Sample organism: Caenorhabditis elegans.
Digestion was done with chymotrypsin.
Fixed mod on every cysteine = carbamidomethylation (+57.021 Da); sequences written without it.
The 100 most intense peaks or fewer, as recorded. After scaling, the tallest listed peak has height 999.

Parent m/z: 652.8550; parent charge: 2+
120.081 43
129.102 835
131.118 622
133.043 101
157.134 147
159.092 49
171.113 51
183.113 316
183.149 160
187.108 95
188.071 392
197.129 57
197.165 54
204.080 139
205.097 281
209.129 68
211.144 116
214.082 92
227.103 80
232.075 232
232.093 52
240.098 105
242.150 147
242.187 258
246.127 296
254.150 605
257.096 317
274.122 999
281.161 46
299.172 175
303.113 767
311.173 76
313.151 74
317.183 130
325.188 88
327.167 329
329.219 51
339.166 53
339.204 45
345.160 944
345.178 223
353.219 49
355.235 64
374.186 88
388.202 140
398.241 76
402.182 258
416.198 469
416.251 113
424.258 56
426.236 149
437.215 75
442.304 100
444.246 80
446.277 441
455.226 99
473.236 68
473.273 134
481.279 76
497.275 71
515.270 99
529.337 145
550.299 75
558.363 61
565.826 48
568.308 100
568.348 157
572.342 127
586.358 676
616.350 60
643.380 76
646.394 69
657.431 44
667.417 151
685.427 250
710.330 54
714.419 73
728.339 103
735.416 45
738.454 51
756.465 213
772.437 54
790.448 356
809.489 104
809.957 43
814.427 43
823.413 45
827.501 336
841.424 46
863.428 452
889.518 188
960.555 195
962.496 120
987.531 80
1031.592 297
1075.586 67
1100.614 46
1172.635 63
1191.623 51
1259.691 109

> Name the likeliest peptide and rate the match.
* LCAAVGSSIKIW [near certain, 99%]

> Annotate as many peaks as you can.
immonium C(cam) 133.043
immonium W 159.092
y1 205.097
internal GSS-H2O 214.082
internal GSS 232.093
internal AAV 242.150
a2 246.127
b2 274.122
internal AAVG 299.172
internal CAA 303.113
internal SIK 329.219
b3 345.160
internal GSSI 345.178
a4 388.202
internal CAAV 402.182
b4 416.198
internal SSIK 416.251
internal SIKI 442.304
y3 446.277
b5 515.270
y5 646.394
b8-H2O 728.339
y7-H2O 772.437
y7 790.448
b9-H2O 841.424
y8 889.518
y9 960.555
b10 987.531
y10 1031.592
b11 1100.614
y11 1191.623

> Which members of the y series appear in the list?
y1, y3, y5, y7, y8, y9, y10 and y11.

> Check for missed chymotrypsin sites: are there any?
1, after L1.

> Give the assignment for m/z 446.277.
mz=446.277; ion=y3; description=the last 3 residues (KIW), charge 1+